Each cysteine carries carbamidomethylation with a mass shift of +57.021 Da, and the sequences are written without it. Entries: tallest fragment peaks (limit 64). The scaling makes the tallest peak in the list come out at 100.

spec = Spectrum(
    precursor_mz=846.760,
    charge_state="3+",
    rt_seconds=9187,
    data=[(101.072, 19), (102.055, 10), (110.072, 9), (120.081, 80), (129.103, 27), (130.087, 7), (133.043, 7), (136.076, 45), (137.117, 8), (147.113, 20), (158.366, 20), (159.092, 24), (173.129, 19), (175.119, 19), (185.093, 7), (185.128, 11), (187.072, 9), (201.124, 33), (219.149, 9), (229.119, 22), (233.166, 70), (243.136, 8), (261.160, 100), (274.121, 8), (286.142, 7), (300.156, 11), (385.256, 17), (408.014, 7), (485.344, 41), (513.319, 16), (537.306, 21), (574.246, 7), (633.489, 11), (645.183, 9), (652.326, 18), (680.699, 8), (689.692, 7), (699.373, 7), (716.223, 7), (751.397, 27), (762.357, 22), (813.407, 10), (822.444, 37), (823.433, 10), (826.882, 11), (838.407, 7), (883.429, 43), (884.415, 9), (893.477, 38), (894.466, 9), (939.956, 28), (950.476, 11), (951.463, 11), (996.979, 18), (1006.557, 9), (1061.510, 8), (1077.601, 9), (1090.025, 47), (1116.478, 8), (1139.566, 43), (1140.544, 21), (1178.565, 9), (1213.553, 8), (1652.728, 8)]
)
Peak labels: immonium Q 101.072, immonium E 102.055, immonium H 110.072, immonium F 120.081, y1 175.119, GE internal 187.072, N(deam)L-CO internal 201.124, N(deam)L internal 229.119, a2 233.166, LE internal 243.136, b2 261.160, VGE internal 286.142, y3 385.256, y4 513.319, y6 699.373, y13++ 762.357, y7 813.407, y14++ 826.882, y15++ 883.429, y16++ 939.956, y8 950.476, y17++ 996.979, y18++ 1061.510, y19++ 1090.025, y20++ 1139.566, y14 1652.728
Call: IFVGENILEESEN(deam)LHNADQPLR, probability 0.70 or IFVGENILEESENLHN(deam)ADQPLR, probability 0.25

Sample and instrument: Organism(s): Homo sapiens. MS2 fragmentation method: HCD.